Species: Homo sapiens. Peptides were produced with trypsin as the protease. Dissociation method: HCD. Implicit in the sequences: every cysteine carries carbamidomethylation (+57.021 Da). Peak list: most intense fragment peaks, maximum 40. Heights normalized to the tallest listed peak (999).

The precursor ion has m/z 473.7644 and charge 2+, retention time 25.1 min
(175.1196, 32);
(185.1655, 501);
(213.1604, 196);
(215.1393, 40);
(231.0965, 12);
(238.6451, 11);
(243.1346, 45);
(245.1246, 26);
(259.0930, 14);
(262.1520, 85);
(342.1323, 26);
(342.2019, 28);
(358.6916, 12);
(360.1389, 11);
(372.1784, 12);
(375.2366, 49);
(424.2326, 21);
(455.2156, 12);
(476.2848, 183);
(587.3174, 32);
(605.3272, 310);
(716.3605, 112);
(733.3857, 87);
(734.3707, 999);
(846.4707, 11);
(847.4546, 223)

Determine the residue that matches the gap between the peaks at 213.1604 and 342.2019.
The step is 129.0415; glutamine (Q) with deamidation has residue mass 129.0426 and matches it.

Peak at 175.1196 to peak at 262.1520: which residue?
A gap of 87.0324 fits serine (S), residue mass 87.0320.

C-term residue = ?
R, arginine.

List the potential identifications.
1. VLQ[Deamidated]ETISR (0.99)

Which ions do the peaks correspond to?
  175.1196 y1
  185.1655 a2
  213.1604 b2
  215.1393 TI internal
  231.0965 ET internal
  238.6451 y4^2+
  243.1346 LQ[Deamidated] internal
  245.1246 y2-17
  259.0930 Q[Deamidated]E internal
  262.1520 y2
  342.1323 Q[Deamidated]ET-18 internal
  342.2019 b3
  360.1389 Q[Deamidated]ET internal
  372.1784 LQ[Deamidated]E internal
  375.2366 y3
  424.2326 y7^2+
  476.2848 y4
  587.3174 y5-18
  605.3272 y5
  716.3605 y6-18
  734.3707 y6
  847.4546 y7

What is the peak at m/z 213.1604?
Peak at m/z 213.1604, assigned b2: the first 2 residues (VL), charge 1+.

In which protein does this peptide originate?
Photoreceptor-specific nuclear receptor (NR2E3, Q9Y5X4), residues 302 to 309.

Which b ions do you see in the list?
b2 and b3.

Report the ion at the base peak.
m/z 734.3707: y6, the last 6 residues (QETISR), charge 1+.